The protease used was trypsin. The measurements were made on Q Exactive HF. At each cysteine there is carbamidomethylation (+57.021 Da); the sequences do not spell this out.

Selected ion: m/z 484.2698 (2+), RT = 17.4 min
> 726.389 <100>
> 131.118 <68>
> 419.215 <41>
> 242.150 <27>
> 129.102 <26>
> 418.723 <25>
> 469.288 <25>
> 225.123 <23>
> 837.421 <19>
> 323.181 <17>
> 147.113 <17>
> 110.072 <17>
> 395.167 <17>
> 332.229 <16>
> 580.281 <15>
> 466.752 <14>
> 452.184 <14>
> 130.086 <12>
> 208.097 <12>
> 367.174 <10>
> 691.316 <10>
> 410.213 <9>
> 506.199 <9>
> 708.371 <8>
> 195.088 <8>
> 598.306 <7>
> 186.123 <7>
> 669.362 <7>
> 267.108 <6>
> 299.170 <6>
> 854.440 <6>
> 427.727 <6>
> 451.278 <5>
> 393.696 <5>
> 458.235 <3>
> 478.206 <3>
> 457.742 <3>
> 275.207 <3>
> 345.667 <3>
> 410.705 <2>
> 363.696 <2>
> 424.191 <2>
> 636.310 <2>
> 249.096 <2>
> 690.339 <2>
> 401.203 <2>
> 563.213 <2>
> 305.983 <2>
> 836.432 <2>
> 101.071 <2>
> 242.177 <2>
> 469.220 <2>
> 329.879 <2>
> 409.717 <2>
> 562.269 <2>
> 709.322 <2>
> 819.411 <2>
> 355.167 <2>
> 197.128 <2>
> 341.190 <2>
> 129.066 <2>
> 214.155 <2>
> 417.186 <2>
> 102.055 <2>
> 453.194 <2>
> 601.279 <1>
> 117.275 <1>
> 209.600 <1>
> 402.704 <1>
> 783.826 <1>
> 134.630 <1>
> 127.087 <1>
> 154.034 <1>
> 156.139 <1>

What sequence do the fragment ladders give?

With a charge of 2+, the precursor at m/z 484.2698 amounts to 966.525 Da as a neutral molecule.

Here is the y series, read from the C-terminus and starting from water plus a proton (19.018):
y1 147.113: +128.095 = K
y2 275.207: +128.094 = K
y3 332.229: +57.022 = G
y4 469.288: +137.059 = H
y6 669.362: +200.074 = a gap that fits A + E (order open)
y7 726.389: +57.027 = G
y8 854.440: +128.051 = Q
Difference between MH+ and the last y ion: 113.09 = L/I

Stepping through the b ions from the N-terminus, beginning from a proton (1.007):
b2 242.150: +241.143 = a gap that fits L/I + Q (order open)
b3 299.170: +57.020 = G
b 636.310: +337.140 = an open gap
Taking water and the last b ion from MH+ leaves 313.21 = an open gap

Partial sequence: LQG[gap 200.074]HGKK. Each L may be isoleucine.

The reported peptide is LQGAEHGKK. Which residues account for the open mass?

200.074 Da is AE, whose residues add up to 200.080.
Peptide mass: 966.525 Da (calculated).

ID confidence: 99%
Identified fragments:
y1 +K	147.113
y2 +K	275.207
y3 +G	332.229
y4 +H	469.288
y6 +AE	669.362
y7 +G	726.389
y7^2	363.696
y8 +Q	854.440
y8^2	427.727
b2 +LQ	242.150
b3 +G	299.170
b6 +AEH	636.310
y1-18	129.102
y1-17	130.086
y4-18	451.278
y7-18	708.371
y8-18	836.432
y8-17	837.421
y8-18^2	418.723
y8-17^2	419.215
b2-17	225.123
b8-17^2	402.704
a2	214.155
int(GA)	129.066
int(GK)	186.123
int(HG)	195.088
int(EH-18)	249.096
int(EH)	267.108
int(HGK)	323.181
int(GAEH)	395.167
imm(Q)	101.071
imm(E)	102.055
imm(H)	110.072